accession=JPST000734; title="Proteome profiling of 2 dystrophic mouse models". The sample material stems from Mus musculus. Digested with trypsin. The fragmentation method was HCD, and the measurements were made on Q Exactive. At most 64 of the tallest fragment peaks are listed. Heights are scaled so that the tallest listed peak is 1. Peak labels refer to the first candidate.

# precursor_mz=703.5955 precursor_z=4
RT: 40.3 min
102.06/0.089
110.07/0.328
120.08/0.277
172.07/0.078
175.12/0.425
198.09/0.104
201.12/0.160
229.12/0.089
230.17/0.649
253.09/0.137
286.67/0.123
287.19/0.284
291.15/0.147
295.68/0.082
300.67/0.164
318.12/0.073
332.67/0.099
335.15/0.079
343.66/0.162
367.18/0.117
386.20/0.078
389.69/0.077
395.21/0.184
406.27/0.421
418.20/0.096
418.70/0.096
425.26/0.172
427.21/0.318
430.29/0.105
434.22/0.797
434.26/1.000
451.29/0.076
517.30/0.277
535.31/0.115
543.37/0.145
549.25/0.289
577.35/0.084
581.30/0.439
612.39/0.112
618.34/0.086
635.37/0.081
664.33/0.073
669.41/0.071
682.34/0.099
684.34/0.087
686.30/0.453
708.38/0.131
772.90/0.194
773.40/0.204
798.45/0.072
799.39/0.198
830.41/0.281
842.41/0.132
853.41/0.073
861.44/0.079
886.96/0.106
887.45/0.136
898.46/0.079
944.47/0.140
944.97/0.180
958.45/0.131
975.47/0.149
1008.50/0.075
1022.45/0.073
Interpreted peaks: {"175.12": "y1", "335.15": "y2", "434.22": "y3", "549.25": "y4", "686.30": "y5", "343.66": "y5²⁺", "799.39": "y6", "898.46": "y7", "708.38": "y9²⁺", "772.90": "y10²⁺", "830.41": "y11²⁺", "886.96": "y12²⁺", "944.47": "y13²⁺", "1008.50": "y15²⁺", "287.19": "b1", "434.26": "b2", "581.30": "b3", "682.34": "b4", "853.41": "b6", "318.12": "y2-NH3", "517.30": "b3-CH4SO", "618.34": "b4-CH4SO", "664.33": "b4-H2O", "975.47": "b8-CH4SO", "1022.45": "b8-NH3", "406.27": "a2", "172.07": "NG internal", "201.12": "DI-CO internal", "229.12": "DI internal", "253.09": "HD internal", "102.06": "imm. E", "110.07": "imm. H", "120.08": "imm. F", "230.17": "whole tag", "773.40": "y10²⁺ M+1", "887.45": "y12²⁺ M+1", "944.97": "y13²⁺ M+1"}
Candidate sequences:
* (tmt)-GFM(ox)TNGADIDEC(cam)K(tmt)VIHDVC(cam)R (confidence 99%)
Mods: a TMT 6/10/11-plex tag on the N-terminus, oxidation on M3, carbamidomethylation on C12, a TMT 6/10/11-plex tag on K13 and carbamidomethylation on C19; Molecular formula: C112[13C]8H193N31[15N]2O38S3; Share of listed intensity explained: 74%; Bond coverage: 18 of 19; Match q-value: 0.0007; Source protein: Fibrillin-1 (Fbn1, Q61554); Residues: 2397-2416; Precursor neutral mass: 2810.353 Da; Stretches of unproven order: C12-K13